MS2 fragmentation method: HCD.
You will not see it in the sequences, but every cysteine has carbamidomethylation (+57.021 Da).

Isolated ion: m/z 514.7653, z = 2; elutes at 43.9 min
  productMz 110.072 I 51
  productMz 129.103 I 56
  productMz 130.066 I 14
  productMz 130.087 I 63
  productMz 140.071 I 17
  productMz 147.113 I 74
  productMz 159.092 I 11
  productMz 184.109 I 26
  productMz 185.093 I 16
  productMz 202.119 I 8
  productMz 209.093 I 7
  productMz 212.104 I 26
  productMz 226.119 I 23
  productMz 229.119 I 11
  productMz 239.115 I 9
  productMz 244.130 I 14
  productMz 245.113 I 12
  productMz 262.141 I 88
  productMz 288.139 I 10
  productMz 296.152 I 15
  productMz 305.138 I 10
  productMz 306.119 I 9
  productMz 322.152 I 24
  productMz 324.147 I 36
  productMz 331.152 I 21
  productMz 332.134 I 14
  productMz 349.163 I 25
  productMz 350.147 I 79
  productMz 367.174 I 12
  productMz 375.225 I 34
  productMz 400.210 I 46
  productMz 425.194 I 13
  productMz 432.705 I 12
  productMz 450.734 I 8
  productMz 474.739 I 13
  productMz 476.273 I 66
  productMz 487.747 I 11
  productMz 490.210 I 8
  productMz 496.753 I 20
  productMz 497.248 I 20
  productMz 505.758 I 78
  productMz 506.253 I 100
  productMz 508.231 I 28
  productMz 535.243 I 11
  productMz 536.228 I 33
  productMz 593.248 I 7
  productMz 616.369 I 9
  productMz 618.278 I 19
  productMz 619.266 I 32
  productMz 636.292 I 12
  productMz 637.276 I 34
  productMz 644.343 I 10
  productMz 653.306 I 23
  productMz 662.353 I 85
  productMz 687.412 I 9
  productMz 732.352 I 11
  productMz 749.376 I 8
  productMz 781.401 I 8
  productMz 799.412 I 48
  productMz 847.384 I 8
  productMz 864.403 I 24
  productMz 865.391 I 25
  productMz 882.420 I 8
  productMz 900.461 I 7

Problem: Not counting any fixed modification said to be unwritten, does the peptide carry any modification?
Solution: No modification to report.

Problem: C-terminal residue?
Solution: K (lysine).

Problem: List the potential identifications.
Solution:
* QTHWTLDK (confident, 99%)

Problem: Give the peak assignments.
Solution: 110.072 = Imm-H, 129.103 = y1-H2O, 130.087 = y1-NH3, 147.113 = y1, 159.092 = Imm-W, 202.119 = a2, 212.104 = b2-H2O, 229.119 = int(LD), 239.115 = int(TH), 244.130 = y2-H2O, 245.113 = y2-NH3, 262.141 = y2, 296.152 = int(HW-CO), 324.147 = int(HW), 349.163 = b3-H2O, 350.147 = b3-NH3, 367.174 = b3, 375.225 = y3, 400.210 = y6^2, 425.194 = int(THW), 432.705 = b7-H2O^2, 450.734 = y7^2, 476.273 = y4, 505.758 = prec-H2O^2, 506.253 = prec-NH3^2, 535.243 = b4-H2O, 536.228 = b4-NH3, 636.292 = b5-H2O, 637.276 = b5-NH3, 644.343 = y5-H2O, 662.353 = y5, 749.376 = b6-H2O, 781.401 = y6-H2O, 799.412 = y6, 864.403 = b7-H2O, 865.391 = b7-NH3, 882.420 = b7, 900.461 = y7

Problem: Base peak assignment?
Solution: The ion observed at m/z 506.253 is prec-NH3^2. It represents the whole peptide after loss of ammonia.

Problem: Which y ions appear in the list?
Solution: y1, y2, y3, y4, y5, y6 and y7.